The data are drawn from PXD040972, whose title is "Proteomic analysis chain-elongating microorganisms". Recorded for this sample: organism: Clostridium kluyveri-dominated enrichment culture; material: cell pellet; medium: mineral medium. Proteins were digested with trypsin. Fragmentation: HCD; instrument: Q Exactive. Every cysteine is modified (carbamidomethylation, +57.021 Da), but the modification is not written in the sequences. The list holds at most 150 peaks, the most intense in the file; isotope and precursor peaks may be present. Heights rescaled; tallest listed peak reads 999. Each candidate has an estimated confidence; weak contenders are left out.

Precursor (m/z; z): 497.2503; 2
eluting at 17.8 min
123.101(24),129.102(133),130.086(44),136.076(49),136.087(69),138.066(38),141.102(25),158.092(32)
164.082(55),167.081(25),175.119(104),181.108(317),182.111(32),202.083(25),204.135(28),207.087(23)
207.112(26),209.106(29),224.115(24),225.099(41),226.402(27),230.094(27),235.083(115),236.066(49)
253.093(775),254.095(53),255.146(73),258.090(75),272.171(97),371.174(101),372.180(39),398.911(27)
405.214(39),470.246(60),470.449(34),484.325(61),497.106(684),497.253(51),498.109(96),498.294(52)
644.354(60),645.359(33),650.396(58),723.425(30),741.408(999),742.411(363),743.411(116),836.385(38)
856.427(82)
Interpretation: HDPCIVPR [0.99]
Modified residues: only the fixed ones; Elemental formula: C42H68N14O12S; Theoretical neutral mass: 992.4862 Da; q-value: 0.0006
Assigned peaks:
158.092,y1-17
175.119,y1
225.099,a2
230.094,int. PC-28
235.083,b2-18
253.093,b2
254.095,b2+i
255.146,y2-17
258.090,int. PC
272.171,y2
371.174,int. PCI
372.180,int. PCI+i
470.246,int. PCIV
484.325,y4
497.253,precursor(2+)
644.354,y5
645.359,y5+i
741.408,y6
742.411,y6+i
743.411,y6+2i
856.427,y7